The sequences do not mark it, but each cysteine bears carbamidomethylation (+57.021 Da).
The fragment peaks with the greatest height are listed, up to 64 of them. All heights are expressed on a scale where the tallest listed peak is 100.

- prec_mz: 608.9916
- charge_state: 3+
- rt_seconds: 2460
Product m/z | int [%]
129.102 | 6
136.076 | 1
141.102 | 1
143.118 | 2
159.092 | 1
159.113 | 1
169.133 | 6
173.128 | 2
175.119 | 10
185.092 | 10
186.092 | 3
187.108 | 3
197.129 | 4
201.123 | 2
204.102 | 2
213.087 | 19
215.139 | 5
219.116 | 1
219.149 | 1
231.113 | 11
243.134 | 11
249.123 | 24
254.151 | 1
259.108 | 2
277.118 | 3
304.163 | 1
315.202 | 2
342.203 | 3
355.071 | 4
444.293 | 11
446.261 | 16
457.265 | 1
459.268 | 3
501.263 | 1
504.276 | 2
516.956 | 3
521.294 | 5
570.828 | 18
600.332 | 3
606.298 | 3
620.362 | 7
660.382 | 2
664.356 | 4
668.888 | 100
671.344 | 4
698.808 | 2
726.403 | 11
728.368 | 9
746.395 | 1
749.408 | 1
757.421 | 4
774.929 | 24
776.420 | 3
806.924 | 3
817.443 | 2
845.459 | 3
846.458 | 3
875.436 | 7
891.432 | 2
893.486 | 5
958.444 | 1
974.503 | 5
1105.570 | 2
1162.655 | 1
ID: EFPDPVVQRPTDAVVR
Confidence: very strong, 99%
Elemental formula: C81H129N23O25; Calculated mass: 1823.9530 Da; Explained intensity: 63%; Backbone bonds with an ion: 10 of 15; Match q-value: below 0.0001; Protein: Zn-containing alcohol dehydrogenase (FRAAL4829, Q0RGB8); Species: Frankia alni; Precursor neutral mass: 1823.953 Da; Stretches of unproven order: E1-F2, P10-D12, A13-V15
Fragment assignments: y_12++ 668.888 | a_2 249.123 | y_14++ 774.929 | int PD 213.087 | y_10++ 570.828 | y_13++ 726.403 | y_4 444.293 | int PD-CO 185.092 | y_1 175.119 | y_11++ 620.362 | int PV-CO 169.133 | y_9++ 521.294 | int PV 197.129 | y_7 757.421 | b_2 277.118 | y_14+++ 516.956 | y_12-NH3++ 660.382 | b_2-H2O 259.108 | y_8++ 457.265

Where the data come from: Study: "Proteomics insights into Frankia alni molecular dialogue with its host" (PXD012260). The analysed material came from Frankia alni ACN14a. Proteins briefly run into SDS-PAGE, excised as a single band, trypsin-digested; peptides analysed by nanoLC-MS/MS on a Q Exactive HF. Experimental condition: strain: ACN14a. Digestion enzyme: trypsin.